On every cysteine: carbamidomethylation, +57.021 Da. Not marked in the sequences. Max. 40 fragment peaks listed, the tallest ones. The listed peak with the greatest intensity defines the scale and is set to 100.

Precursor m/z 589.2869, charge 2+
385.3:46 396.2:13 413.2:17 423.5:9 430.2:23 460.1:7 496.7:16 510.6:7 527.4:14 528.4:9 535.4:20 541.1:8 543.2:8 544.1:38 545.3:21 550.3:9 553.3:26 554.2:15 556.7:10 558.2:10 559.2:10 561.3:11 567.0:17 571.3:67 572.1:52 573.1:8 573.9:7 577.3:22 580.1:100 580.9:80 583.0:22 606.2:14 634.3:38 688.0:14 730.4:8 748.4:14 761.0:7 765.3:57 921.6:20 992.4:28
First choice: GQAGVMGFP[Oxidation]GP[Oxidation]K
Confidence: 99%
Mods: oxidation on P9 and oxidation on P11 | Formula: C51H80N14O16S | Protein: Collagen alpha-1(I) chain (COL1A1, P02452) | Protein's organism: Homo sapiens | Neutral mass: 1176.559 Da
Annotated peaks:
385.3,a5
396.2,b5-NH3
413.2,b5
430.2,y4
496.7,y10++
544.1,b6
577.3,y5
580.1,p-H2O++
634.3,y6
730.4,b8-H2O
748.4,b8
765.3,y7
921.6,y9
992.4,y10

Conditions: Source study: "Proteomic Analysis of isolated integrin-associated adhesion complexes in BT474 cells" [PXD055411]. The sample was prepared from Homo sapiens. Sample details: strain: BT474; material: isolated integrin-associated adhesion complexes. Recorded on LTQ FT. Fragments were measured at unit resolution, so match them within 0.5 m/z.